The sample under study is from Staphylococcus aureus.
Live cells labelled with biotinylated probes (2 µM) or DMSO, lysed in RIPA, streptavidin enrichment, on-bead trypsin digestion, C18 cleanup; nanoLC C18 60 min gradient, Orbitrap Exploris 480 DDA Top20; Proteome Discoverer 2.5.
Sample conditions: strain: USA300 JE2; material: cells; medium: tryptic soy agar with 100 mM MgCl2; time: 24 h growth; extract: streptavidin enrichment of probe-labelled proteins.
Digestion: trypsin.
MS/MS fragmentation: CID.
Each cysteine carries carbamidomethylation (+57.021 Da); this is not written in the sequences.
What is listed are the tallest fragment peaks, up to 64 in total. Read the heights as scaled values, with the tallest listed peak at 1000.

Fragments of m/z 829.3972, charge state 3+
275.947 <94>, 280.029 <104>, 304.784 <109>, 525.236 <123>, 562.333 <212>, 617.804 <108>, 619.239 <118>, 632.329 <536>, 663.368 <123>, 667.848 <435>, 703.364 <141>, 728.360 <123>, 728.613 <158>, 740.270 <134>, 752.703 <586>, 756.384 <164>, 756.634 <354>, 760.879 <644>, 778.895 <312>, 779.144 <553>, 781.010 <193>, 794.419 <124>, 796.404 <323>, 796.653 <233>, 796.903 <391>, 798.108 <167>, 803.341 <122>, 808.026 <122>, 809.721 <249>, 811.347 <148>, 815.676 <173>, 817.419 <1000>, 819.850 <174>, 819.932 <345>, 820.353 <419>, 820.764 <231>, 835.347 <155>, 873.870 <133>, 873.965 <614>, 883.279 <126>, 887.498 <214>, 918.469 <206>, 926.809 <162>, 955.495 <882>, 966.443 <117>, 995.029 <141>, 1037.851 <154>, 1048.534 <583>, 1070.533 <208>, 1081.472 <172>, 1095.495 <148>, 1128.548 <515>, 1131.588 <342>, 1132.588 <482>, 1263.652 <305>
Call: TECWYILDAAPGAEIIYGVHAH
Confidence: high
Also possible: n/a
Calculated mass: 2485.1736 Da; Error: -1.6 ppm; Explained intensity: 47%; Backbone bonds with an ion: 10 of 21; Measured neutral mass: 2485.170 Da; Peptide ends: one end was not made by the enzyme
Matched peaks: y12²⁺ (632.329) | y13²⁺ (667.848) | y14²⁺ (703.364) | b5 (740.270) | y20³⁺ (752.703) | y15²⁺ (760.879) | y7 (796.404) | y16²⁺ (817.419) | b6-H2O (835.347) | y17²⁺ (873.965) | y18²⁺ (955.495) | b7 (966.443) | y19²⁺ (1048.534) | b8 (1081.472) | y20²⁺ (1128.548) | y12 (1263.652)